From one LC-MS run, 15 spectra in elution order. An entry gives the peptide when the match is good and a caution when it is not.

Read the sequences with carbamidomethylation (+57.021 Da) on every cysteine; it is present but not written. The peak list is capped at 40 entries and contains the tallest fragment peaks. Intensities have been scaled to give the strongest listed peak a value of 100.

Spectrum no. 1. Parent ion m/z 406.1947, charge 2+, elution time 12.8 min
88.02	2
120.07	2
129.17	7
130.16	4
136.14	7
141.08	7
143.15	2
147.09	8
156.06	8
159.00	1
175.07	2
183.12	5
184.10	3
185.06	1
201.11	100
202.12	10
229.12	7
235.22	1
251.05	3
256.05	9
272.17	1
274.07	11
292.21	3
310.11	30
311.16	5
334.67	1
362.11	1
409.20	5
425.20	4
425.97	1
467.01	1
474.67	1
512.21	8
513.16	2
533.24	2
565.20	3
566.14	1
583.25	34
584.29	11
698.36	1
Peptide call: DIASDYK
Confidence in the match: strong
Alternative assignments: none
Molecular formula: C35H54N8O14; Theoretical neutral mass: 810.3759 Da; Mass error: -1.4 ppm; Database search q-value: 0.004; Species: Homo sapiens; Precursor neutral mass: 810.375 Da; Residues the ladder does not order: D1-I2
Peak annotations:
y1-H2O 129.17
imm. Y 136.14
y1 147.09
a2 201.11
b2 229.12
y2 310.11
y3 425.20
y4 512.21
y4 isotope 513.16
y5-H2O 565.20
y5 583.25
y5 isotope 584.29

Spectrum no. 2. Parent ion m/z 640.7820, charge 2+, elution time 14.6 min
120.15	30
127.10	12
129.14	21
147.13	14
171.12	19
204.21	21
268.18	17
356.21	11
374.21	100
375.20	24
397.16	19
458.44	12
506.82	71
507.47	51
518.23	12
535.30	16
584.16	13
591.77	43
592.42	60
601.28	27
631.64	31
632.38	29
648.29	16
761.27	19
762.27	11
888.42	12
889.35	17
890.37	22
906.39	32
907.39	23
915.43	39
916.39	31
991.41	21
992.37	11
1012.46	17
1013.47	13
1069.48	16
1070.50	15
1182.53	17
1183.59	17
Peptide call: FAALDNEEEDK
Confidence in the match: weak
Alternative assignments: none
Precursor neutral mass: 1279.549 Da
Peak annotations:
y1-H2O 129.14
y1 147.13
y3-NH3 374.21
b5 518.23
parent-H2O 2+ 631.64
b7 761.27
b7 isotope 762.27
b8 890.37
y8 991.41
y8 isotope 992.37

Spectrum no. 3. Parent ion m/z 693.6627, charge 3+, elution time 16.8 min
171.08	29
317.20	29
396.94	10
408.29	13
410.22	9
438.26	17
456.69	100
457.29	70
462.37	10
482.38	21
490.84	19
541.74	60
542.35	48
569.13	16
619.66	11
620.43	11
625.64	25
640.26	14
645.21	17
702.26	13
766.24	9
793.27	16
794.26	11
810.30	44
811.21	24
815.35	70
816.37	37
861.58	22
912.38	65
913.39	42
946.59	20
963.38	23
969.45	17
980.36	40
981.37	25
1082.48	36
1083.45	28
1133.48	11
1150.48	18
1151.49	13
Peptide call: no confident match
Precursor neutral mass: 2077.966 Da

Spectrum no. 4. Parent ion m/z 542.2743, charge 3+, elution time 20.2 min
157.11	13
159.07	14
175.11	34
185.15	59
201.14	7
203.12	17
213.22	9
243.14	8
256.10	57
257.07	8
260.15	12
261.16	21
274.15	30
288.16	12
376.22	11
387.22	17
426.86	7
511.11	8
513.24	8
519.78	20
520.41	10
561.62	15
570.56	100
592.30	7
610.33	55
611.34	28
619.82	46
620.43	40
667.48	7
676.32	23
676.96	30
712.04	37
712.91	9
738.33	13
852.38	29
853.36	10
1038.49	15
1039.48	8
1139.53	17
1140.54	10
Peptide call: DSALVTWNKPHDGGK
Confidence in the match: strong
Alternative assignments: none
Molecular formula: C71H109N21O23; Theoretical neutral mass: 1623.8005 Da; Mass error: +0.3 ppm; Precursor neutral mass: 1623.801 Da; Residues the ladder does not order: D1-S2, G13-K15
Peak annotations:
imm. W 159.07
a2 175.11
b2 203.12
y3-H2O 243.14
b3-H2O 256.10
y3 261.16
b3 274.15
y4 376.22
b4 387.22
y8 2+ 426.86
y5 513.24
y9 2+ 519.78
y10 2+ 570.56
y6-H2O 592.30
y6 610.33
y6 isotope 611.34
y11 2+ 619.82
y12-H2O 2+ 667.48
y12 2+ 676.32
y13 2+ 712.04
y7 738.33
y8 852.38
y8 isotope 853.36
y9 1038.49
y9 isotope 1039.48
y10 1139.53
y10 isotope 1140.54

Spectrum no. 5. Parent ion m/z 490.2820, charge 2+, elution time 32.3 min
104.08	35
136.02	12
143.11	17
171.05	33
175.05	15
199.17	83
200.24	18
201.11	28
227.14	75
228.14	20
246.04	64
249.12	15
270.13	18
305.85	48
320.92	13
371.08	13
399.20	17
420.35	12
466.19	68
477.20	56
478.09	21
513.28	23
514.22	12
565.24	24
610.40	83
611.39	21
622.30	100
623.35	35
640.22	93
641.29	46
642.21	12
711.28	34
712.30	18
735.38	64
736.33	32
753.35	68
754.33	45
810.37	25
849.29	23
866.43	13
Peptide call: LLIYGASSR
Confidence in the match: very strong
Alternative assignments: none
Molecular formula: C44H74N12O13; Theoretical neutral mass: 978.5498 Da; Mass error: -0.4 ppm; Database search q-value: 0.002; Species: Homo sapiens; Precursor neutral mass: 978.549 Da; Residues the ladder does not order: A6-S8
Peak annotations:
imm. Y 136.02
y1 175.05
a2 199.17
b2 227.14
y6 2+ 320.92
y4 420.35
y5 477.20
y5 isotope 478.09
y6 640.22
y6 isotope 641.29
y7 753.35
y8 866.43

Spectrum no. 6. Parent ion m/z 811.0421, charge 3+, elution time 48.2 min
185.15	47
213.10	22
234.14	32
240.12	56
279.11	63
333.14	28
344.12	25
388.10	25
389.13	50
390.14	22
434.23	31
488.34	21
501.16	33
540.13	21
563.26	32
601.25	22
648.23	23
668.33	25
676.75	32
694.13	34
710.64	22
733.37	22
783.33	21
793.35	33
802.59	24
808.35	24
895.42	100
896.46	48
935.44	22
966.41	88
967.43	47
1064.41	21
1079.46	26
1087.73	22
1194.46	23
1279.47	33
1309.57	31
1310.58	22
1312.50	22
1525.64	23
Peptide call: EKSEM[+15.9949]KMEIDDLASNMETVSK
Confidence in the match: moderate
Alternative assignments: EKSEMKM[+15.9949]EIDDLASNMETVSK (very weak)
The fragments leave the site open.
Species: Homo sapiens; Precursor neutral mass: 2430.104 Da
Peak annotations (top candidate):
y2 234.14
b2-H2O 240.12
y3 333.14
y4 434.23
y10 2+ 540.13
y5 563.26
b11 2+ 676.75
y6 694.13
b12 2+ or b19 3+ 733.37
y7 808.35
y8 895.42
y8 isotope 896.46
y9 966.41
y9 isotope 967.43
y10 1079.46
y19 2+ 1087.73
y11 1194.46
y12 1309.57
y12 isotope 1310.58

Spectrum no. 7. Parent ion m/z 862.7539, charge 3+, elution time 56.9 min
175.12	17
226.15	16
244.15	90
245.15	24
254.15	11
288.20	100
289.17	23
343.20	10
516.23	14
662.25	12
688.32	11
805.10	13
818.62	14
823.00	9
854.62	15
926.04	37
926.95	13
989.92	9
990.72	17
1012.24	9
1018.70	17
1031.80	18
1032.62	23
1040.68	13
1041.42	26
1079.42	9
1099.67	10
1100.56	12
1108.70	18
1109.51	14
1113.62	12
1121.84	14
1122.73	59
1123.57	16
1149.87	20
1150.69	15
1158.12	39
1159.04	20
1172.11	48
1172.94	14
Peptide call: no peptide assigned
Precursor neutral mass: 2585.240 Da

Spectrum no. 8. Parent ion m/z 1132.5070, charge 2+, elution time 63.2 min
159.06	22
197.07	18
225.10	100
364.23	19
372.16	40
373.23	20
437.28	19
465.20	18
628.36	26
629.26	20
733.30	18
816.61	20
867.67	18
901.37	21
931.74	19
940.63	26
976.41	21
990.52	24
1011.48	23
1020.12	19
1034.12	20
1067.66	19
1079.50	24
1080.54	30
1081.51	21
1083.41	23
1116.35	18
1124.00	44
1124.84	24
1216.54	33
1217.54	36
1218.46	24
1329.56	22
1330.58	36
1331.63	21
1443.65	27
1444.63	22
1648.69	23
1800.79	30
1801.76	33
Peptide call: unidentified
Precursor neutral mass: 2262.999 Da

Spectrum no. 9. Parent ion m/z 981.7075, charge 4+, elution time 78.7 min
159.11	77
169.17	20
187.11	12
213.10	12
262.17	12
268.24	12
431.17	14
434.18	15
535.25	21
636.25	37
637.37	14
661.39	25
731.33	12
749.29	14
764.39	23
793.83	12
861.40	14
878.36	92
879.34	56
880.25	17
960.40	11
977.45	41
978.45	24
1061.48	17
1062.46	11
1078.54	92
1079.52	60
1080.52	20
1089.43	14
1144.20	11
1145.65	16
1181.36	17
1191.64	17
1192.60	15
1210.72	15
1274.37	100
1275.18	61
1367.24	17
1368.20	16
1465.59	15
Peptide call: APVYSGSSPVSGYFVDFREEDAGEWITVNQTTTASR
Confidence in the match: strong
Alternative assignments: none
Molecular formula: C173H255N45O60; Theoretical neutral mass: 3922.8286 Da; Mass error: -7.1 ppm; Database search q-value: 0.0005; Species: Homo sapiens; Precursor neutral mass: 3922.801 Da; Residues the ladder does not order: A1-P2, V3-Y4, S5-S8, P9-G12, Y13-D21, G23-E24, T33-A34, S35-R36
Peak annotations:
imm. W 159.11
b2 169.17
y2 262.17
b3 or y5 2+ 268.24
b4 431.17
y4 434.18
y5 535.25
y6 636.25
y6 isotope 637.37
b8-H2O 731.33
b8 749.29
y7 764.39
y8-NH3 861.40
y8 878.36
y8 isotope 879.34
y9-NH3 960.40
y9 977.45
y9 isotope 978.45
y10-NH3 or a12 1061.48
y10 1078.54
y10 isotope 1079.52
b12 1089.43
b21 2+ 1145.65
b22 2+ 1181.36
y11 1191.64
y11 isotope 1192.60
b24 2+ 1274.37
b25 2+ 1367.24

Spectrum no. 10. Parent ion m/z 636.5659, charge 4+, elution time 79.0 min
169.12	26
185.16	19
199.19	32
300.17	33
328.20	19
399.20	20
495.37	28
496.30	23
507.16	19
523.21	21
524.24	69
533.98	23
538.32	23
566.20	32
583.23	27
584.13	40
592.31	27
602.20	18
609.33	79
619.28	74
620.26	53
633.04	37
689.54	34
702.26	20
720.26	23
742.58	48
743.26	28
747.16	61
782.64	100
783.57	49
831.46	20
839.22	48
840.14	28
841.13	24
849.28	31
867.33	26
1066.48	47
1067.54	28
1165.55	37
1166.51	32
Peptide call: no peptide assigned
Precursor neutral mass: 2542.234 Da

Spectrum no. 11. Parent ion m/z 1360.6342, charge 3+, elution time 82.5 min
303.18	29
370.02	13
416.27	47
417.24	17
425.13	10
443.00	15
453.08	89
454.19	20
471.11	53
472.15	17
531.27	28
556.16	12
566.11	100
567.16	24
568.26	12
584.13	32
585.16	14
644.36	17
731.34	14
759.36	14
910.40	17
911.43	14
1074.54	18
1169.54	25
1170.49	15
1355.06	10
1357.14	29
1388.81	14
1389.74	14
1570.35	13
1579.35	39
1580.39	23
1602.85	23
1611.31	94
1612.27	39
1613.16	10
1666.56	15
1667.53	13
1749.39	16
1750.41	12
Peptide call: unidentified
Precursor neutral mass: 4078.881 Da

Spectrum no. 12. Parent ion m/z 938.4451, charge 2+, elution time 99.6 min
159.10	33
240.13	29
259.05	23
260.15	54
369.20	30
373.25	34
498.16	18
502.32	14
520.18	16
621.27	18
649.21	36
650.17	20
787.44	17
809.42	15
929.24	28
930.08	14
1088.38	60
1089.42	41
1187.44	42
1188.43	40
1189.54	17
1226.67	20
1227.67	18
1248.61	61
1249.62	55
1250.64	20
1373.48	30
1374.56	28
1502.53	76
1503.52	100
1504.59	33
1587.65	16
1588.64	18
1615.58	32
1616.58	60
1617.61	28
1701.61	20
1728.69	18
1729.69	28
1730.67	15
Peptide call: no peptide assigned
Precursor neutral mass: 1874.876 Da

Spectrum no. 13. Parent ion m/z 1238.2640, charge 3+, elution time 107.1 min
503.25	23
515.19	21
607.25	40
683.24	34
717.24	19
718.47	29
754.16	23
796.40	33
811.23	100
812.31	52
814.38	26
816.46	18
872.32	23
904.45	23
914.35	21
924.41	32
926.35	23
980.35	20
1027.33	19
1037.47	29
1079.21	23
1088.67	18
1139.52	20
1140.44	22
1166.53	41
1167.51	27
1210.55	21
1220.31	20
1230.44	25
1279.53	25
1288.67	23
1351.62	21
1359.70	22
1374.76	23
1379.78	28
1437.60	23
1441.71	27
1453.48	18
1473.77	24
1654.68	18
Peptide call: no peptide assigned
Precursor neutral mass: 3711.770 Da

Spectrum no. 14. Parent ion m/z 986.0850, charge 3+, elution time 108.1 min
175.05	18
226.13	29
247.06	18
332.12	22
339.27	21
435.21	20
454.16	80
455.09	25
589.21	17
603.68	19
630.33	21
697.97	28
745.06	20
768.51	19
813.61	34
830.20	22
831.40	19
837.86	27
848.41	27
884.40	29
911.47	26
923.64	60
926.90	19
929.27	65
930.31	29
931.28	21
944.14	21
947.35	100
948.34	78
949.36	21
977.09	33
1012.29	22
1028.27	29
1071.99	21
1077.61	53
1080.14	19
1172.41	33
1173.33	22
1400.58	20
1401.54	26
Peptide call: unassigned
Precursor neutral mass: 2955.233 Da

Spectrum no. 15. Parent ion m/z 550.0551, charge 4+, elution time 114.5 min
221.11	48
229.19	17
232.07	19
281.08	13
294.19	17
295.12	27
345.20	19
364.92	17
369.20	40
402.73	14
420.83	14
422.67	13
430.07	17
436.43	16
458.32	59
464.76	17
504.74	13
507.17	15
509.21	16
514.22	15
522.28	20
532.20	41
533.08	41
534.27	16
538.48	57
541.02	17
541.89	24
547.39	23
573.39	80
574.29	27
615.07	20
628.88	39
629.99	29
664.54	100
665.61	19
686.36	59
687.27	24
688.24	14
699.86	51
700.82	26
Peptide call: VHLGHAIMSFYAALIDLLGR
Confidence in the match: very strong
Alternative assignments: none
Molecular formula: C102H161N27O25S; Theoretical neutral mass: 2196.1878 Da; Mass error: +1.6 ppm; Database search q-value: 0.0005; Species: Homo sapiens; Precursor neutral mass: 2196.191 Da; Residues the ladder does not order: V1-I7, M8-F10, G19-R20
Peak annotations:
y2 232.07
y3 345.20
b7 2+ 364.92
y4 458.32
b10-H2O 2+ 538.48
b10 2+ 547.39
y5 573.39
y5 isotope 574.29
b11 2+ 628.88
b12 2+ 664.54
y6 686.36
y6 isotope 687.27
b13 2+ 699.86

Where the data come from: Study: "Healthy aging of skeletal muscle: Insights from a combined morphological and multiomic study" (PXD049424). Taxonomy: Homo sapiens. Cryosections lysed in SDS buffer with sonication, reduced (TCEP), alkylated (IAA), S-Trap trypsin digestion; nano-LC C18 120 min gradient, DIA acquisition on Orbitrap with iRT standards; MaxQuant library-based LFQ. Conditions of this sample: material: skeletal muscle biopsy; clinical group: healthy (no neuromuscular disorder); extract: whole tissue protein lysate, tryptic digest. The protease here was trypsin. Mass spectrometer: Orbitrap Fusion Lumos. Fragmentation method: HCD. Fragments were measured at unit resolution, so match them within 0.5 m/z.